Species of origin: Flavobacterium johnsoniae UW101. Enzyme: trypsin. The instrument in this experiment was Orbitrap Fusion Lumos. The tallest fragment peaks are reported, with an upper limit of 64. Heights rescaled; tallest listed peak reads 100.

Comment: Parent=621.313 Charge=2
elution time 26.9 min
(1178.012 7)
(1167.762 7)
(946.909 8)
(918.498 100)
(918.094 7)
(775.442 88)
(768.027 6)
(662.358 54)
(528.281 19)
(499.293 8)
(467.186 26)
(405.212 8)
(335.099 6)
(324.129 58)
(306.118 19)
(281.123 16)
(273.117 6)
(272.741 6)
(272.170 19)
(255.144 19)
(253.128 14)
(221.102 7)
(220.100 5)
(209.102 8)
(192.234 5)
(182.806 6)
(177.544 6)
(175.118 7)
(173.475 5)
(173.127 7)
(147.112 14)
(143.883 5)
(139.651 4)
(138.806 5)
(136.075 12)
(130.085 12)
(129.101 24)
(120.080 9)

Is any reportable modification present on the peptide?
Affirmative: methylation on E4.

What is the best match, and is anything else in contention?
DAHE(me)IYQVPR
Estimated confidence: 0.90

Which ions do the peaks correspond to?
Imm-Y at 136.075; y1 at 175.118; internal-AH at 209.102; internal-HE(me)-CO at 253.128; y2-NH3 at 255.144; y2 at 272.170; internal-HE(me) at 281.123; b3-H2O at 306.118; b3 at 324.129; internal-IYQ at 405.212; b4 at 467.186; y4 at 499.293; y8++ at 528.281; y5 at 662.358; y6 at 775.442; y7 at 918.498

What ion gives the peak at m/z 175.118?
The annotation at m/z 175.118 is y1, which stands for the last residue (R), charge 1+.

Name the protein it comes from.
Aldehyde dehydrogenase (Fjoh_2967, A5FFM7), residues 433 to 442.